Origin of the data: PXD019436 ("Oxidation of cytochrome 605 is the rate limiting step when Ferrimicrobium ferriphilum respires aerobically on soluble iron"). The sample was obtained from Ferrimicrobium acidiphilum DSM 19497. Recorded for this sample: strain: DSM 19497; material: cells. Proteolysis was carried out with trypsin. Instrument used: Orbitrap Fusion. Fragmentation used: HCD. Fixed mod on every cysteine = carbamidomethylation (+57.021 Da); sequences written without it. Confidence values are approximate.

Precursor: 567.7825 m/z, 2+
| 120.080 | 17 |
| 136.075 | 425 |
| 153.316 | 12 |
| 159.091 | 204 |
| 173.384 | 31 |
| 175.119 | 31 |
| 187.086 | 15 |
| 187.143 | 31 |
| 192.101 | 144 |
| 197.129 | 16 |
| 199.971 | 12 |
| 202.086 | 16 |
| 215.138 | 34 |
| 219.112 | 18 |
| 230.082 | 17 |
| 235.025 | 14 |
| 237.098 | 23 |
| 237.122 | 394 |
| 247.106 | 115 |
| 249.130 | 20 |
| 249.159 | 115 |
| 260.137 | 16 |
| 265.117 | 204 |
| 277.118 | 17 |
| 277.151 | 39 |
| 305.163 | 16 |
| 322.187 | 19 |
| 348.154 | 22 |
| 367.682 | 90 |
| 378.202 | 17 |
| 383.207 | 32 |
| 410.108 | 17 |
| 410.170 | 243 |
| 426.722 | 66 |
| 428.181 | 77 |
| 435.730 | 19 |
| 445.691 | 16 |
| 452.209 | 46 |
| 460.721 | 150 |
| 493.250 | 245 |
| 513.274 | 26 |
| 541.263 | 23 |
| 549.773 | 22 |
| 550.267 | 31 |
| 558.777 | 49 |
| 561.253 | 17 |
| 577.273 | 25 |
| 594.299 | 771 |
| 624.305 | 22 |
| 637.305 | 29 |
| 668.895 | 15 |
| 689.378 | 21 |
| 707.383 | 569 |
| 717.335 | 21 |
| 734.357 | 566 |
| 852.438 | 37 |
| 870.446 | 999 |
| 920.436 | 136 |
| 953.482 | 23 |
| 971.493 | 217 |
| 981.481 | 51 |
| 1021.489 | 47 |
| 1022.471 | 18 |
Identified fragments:
mz,ion
175.119,y1 +R
322.187,y2 +F
493.250,y4 +GN
594.299,y5 +T
707.383,y6 +L
870.446,y7 +Y
435.730,y7++
971.493,y8 +T
265.117,b2 +YT
428.181,b3 +Y
541.263,b4 +L
305.163,y2-NH3
577.273,y5-NH3
689.378,y6-H2O
852.438,y7-H2O
426.722,y7-H2O++
953.482,y8-H2O
247.106,b2-H2O
410.170,b3-H2O
624.305,b5-H2O
237.122,a2
558.777,p-H2O++
187.143,int. LT-CO
197.129,int. LT-H2O
215.138,int. LT
378.202,int. TYL
120.080,immonium F
136.075,immonium Y
Assignment: YTYLTGNFR
Estimated probability: 99%
Not ruled out: none close
Precursor error: -0.1 ppm
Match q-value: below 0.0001
From protein: Uncharacterized protein (FEAC_14030, A0A0D8FUW4)
Position in protein: 39-47
Organism: Ferrimicrobium acidiphilum